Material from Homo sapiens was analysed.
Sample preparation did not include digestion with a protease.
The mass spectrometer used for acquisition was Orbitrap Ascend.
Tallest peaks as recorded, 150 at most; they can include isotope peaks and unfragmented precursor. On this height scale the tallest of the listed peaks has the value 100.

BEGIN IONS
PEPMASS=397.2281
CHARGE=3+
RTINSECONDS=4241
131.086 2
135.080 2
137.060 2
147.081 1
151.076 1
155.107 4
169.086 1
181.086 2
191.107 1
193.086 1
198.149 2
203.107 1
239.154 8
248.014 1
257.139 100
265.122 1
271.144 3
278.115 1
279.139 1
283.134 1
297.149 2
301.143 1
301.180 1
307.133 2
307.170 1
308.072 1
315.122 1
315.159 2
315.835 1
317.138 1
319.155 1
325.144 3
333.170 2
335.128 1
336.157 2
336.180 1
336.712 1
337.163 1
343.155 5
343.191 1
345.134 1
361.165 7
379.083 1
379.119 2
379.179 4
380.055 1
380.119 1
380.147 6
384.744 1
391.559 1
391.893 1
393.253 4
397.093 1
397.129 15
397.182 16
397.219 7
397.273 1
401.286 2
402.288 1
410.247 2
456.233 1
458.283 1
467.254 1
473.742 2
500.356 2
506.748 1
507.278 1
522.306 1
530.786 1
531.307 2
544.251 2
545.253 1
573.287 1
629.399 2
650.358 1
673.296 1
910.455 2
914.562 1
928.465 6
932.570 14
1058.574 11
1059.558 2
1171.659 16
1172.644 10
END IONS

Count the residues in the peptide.
Number of residues: 9.

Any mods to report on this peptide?
No, there is none to report.

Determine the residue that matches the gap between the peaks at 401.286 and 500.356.
Between the peaks lies a gap of 99.070, matching valine (V), for which the residue mass is 99.068.

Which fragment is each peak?
384.744 y6-NH3^2+, 393.253 y6^2+, 401.286 y3, 402.288 y3 iso1, 500.356 y4, 522.306 y8-H2O^2+, 531.307 y8^2+, 544.251 b4-NH3, 545.253 b4-NH3 iso1, 629.399 y5, 673.296 b5-NH3, 914.562 y7-H2O, 928.465 b7-NH3, 932.570 y7, 1058.574 b8

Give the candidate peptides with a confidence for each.
QEFREVRLI
Estimated probability: 0.99

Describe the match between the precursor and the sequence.
The calculated m/z equals 397.2278; accordingly, the error equals +0.8 ppm.

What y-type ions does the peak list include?
y3, y4, y5, y6, y7 and y8.

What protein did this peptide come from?
Dedicator of cytokinesis protein 9 (DOCK9, Q9BZ29), residues 1127 to 1135.

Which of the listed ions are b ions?
b8.